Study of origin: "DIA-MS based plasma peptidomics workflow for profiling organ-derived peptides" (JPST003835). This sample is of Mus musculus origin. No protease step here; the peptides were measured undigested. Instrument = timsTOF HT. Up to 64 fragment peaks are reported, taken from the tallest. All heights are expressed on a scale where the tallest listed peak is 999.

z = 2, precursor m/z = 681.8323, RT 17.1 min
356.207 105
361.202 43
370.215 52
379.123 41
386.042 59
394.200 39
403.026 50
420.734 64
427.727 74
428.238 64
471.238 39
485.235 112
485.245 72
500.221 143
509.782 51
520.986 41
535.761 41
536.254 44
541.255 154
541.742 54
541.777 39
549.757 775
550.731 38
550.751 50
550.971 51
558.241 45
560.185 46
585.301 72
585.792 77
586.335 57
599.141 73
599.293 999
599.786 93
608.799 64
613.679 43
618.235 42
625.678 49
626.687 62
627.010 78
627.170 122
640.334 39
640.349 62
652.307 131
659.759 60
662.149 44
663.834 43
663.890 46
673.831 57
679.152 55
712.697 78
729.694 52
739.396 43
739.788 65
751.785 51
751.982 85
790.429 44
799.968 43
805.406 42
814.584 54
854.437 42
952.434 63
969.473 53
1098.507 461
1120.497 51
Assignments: b6-H2O++ at 361.202; b6++ at 370.215; y3 at 394.200; b7++ at 427.727; b8++ at 485.235; b9++ at 549.757; b10++ at 599.293; b5 at 640.334; b6 at 739.396; b7 at 854.437; b8-NH3 at 952.434; b8 at 969.473; b9 at 1098.507
Leading candidate: RKPEEVDDEVF 98%
Mods: none | Formula: C59H91N15O22 | Calculated monoisotopic mass: 1361.6463 Da | Share of listed intensity explained: 47% | Backbone bonds with an ion: 6 of 10 | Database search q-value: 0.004 | Residues the ladder does not order: R1-E5